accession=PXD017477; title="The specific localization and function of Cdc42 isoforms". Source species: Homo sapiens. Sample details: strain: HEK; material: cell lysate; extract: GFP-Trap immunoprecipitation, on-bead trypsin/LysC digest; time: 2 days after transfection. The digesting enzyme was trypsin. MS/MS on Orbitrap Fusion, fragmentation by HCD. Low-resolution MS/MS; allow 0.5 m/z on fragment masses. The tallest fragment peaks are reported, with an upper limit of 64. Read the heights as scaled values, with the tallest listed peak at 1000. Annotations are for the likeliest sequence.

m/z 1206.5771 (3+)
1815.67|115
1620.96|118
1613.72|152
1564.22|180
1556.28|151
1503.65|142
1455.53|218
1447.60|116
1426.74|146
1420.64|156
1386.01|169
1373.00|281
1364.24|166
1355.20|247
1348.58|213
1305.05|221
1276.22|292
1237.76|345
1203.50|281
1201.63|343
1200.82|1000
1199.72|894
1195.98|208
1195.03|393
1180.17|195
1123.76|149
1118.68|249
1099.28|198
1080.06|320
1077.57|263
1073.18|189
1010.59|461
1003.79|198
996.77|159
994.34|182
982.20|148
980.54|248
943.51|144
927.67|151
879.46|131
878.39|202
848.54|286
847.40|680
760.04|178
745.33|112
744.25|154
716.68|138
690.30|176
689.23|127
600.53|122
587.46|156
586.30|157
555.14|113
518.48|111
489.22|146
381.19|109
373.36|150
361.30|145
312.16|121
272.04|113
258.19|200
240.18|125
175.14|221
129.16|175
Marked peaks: {"175.14": "y1", "361.30": "y3", "489.22": "y4", "847.40": "y8", "1010.59": "y9", "1123.76": "y10", "1237.76": "y11", "1613.72": "y14", "1373.00": "y24++", "1077.57": "y28+++", "258.19": "b2", "381.19": "b6++", "1305.05": "b22++", "1386.01": "b23++", "943.51": "b24+++", "240.18": "b2-H2O", "744.25": "b6-NH3", "1556.28": "b27-H2O++", "1200.82": "parent-H2O+++", "848.54": "y8 isotope"}
Leading candidate: EQMEKDIQDNKFIEAGQFNDNLYGTSIQSVR
Certainty: 90%
PTMs: none
Explained intensity: 38%
Cleavages seen: 13 of 30
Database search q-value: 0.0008
Source protein: Disks large homolog 3 (DLG3, Q92796)
Taxon: Homo sapiens
Residues whose order the peaks leave open: E1-Q2, E4-D6, Q8-Q17, F18-D20, T25-I27, S29-V30